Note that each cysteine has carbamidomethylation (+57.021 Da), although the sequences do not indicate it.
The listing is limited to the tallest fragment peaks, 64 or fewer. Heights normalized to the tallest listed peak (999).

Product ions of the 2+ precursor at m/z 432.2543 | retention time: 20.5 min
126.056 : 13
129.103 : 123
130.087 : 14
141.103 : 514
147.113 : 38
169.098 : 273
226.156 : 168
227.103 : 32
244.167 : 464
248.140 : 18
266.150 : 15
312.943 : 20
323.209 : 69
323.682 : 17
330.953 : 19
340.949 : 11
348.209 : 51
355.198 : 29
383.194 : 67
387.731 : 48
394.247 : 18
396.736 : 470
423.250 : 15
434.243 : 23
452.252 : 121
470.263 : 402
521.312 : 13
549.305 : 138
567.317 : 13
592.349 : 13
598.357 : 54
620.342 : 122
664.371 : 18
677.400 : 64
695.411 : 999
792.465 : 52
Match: APPKPEPK
Estimated confidence: 99%
PTMs: none; Molecular formula: C40H66N10O11; Monoisotopic mass: 862.4913 Da; Precursor mass error: +3.2 ppm; Intensity explained: 95%; Cleavages seen: 6 of 7; Order taken from the database: P5-E6
Fragment matches: y(1) (147.113); y(2) (244.167); y(4) (470.263); y(5) (598.357); y(6) (695.411); y(6)^2 (348.209); y(7) (792.465); y(7)^2 (396.736); b(2) (169.098); b(3) (266.150); b(4) (394.247); b(6) (620.342); y(1)-H2O (129.103); y(1)-NH3 (130.087); y(2)-H2O (226.156); y(3)-H2O (355.198); y(4)-H2O (452.252); y(6)-H2O (677.400); y(7)-H2O^2 (387.731); b(3)-H2O (248.140); a(2) (141.103); a(6) (592.349); p-H2O^2 (423.250); internal-PE (227.103); internal-PPK (323.209); internal-PPKPE (549.305)

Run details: Source species: Homo sapiens. Precursors were fragmented using HCD.